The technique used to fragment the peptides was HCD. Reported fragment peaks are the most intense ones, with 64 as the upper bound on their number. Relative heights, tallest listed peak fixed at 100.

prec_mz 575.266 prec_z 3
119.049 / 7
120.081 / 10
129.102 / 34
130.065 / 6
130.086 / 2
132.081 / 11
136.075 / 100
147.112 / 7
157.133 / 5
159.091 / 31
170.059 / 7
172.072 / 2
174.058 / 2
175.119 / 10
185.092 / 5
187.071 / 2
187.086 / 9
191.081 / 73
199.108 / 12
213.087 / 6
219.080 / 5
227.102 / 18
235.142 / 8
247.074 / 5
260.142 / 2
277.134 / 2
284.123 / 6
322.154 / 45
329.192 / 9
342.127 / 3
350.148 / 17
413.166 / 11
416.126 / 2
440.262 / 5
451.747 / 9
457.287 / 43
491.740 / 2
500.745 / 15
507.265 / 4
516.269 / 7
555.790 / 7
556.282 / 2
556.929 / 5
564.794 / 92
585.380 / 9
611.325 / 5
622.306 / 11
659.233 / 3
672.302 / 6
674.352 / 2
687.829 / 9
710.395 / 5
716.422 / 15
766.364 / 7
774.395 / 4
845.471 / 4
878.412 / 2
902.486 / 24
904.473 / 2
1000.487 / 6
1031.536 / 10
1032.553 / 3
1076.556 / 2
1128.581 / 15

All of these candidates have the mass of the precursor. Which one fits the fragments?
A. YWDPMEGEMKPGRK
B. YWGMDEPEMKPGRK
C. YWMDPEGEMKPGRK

(C)
Compare the matched b and y ions: 11 for A, 7 for B and 14 for C.

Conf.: confident, 99%
Explained peaks: 136.075 = Imm-Y, 564.794 = y10^2, 322.154 = a2, 457.287 = y4, 129.102 = y1-H2O, 159.091 = Imm-W, 902.486 = y8, 227.102 = internal PE, 350.148 = b2, 1128.581 = y10, 716.422 = y6, 199.108 = internal PE-CO, 413.166 = internal PEGE, 622.306 = y11^2, 1031.536 = y9, 451.747 = y8^2, 687.829 = y12^2, 585.380 = y5, 147.112 = y1, 555.790 = y10-H2O^2, 516.269 = y9^2, 672.302 = internal PEGEMK, 284.123 = internal PEG, 213.087 = internal DP, 247.074 = internal MD, 185.092 = internal DP-CO, 219.080 = internal MD-CO, 440.262 = y4-NH3, 507.265 = y9-H2O^2, 845.471 = y7, 342.127 = internal DPE, 130.086 = y1-NH3, 260.142 = internal MK, 556.282 = y10-NH3^2, 187.071 = internal EG